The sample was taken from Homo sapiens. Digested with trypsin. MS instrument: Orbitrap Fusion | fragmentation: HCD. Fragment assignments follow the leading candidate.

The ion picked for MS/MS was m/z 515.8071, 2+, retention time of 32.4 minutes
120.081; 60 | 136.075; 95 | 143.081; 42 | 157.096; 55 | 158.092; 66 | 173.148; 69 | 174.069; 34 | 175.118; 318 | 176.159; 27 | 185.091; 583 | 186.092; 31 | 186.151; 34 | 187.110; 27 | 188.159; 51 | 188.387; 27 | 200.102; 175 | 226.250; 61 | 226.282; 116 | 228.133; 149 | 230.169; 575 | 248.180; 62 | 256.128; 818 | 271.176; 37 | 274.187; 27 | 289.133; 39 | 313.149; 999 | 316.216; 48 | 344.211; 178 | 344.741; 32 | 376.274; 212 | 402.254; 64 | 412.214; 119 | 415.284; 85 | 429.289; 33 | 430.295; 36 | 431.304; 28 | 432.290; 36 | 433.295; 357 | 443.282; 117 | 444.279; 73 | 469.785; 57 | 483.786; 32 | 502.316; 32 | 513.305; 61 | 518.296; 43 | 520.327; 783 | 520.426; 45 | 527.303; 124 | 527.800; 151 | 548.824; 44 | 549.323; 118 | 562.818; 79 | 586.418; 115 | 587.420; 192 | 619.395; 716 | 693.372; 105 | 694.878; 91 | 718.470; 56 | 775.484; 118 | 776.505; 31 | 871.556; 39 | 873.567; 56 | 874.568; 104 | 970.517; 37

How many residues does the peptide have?
Residues: 9.

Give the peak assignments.
- y1+ +K(+229.16), 376.274
- y2+ +G, 433.295
- y3+ +S, 520.327
- y4+ +V, 619.395
- y5+ +V, 718.470
- y6+ +G, 775.484
- b2+ +(+42.01)-AA, 185.091
- b3+ +A, 256.128
- b4+ +G, 313.149
- b5+ +V, 412.214
- y2-H2O+, 415.284
- y3-H2O+, 502.316
- a2+, 157.096
- a3+, 228.133
- int(AA), 143.081
- int(AAG), 200.102
- whole tag, 230.169

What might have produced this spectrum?
(+42.01)-AAAGVVSGK(+229.16)
Est. probability: 0.99
Alternative assignments: nothing close

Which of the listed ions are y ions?
y1, y2, y3, y4, y5 and y6.

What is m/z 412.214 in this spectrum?
m/z 412.214 represents b5+, namely the first 5 residues (AAAGV), charge 1+.

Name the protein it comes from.
TBC1 domain family member 15 (TBC1D15, Q8TC07), residues 2 to 10.

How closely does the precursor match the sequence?
The calculated m/z is 515.8084, so the error is -2.4 ppm.